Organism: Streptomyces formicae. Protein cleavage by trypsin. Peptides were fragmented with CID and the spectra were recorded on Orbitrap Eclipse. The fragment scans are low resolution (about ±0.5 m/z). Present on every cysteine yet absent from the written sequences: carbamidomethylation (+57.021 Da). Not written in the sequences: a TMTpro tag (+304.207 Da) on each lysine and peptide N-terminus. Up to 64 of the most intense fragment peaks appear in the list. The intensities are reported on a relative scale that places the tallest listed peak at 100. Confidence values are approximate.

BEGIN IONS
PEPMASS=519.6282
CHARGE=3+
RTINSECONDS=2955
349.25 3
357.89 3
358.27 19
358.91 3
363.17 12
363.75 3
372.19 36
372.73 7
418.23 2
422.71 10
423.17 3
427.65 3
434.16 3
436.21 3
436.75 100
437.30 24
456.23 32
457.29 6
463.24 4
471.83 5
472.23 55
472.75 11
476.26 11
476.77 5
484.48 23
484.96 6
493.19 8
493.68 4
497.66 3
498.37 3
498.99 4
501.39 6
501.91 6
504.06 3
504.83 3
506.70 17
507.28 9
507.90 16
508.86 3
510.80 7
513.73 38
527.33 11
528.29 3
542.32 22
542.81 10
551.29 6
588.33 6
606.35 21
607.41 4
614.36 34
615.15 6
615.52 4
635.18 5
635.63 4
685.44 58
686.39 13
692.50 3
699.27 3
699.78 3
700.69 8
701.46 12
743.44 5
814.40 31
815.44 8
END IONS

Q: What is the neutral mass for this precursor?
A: Taking the proton mass 1.00728 off the m/z and then multiplying by 3 gives 1555.863 Da.

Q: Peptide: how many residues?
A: Residue count: 12.

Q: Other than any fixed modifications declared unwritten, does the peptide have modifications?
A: None.

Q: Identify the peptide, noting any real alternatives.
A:
* LTSHEASAPALR	very strong, 99%

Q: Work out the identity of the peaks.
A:
m/z 436.75: b5^2
m/z 685.44: y7
m/z 472.23: b6^2
m/z 513.73: p-H2O^3
m/z 372.19: b4^2
m/z 614.36: y6
m/z 456.23: y4
m/z 814.40: y8
m/z 542.32: b8-H2O^2
m/z 606.35: b3
m/z 686.39: y7 iso1
m/z 527.33: y5
m/z 476.26: y9^2
m/z 815.44: y8 iso1
m/z 457.29: y4 iso1
m/z 551.29: b8^2
m/z 588.33: b3-H2O
m/z 743.44: b4
m/z 607.41: b3 iso1
m/z 528.29: y5 iso1
m/z 418.23: b1

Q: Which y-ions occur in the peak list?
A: y4, y5, y6, y7, y8 and y9.

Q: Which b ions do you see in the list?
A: b1, b3, b4, b5, b6 and b8.

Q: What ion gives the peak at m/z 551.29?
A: m/z 551.29 represents b8^2, namely the first 8 residues (LTSHEASA), charge 2+.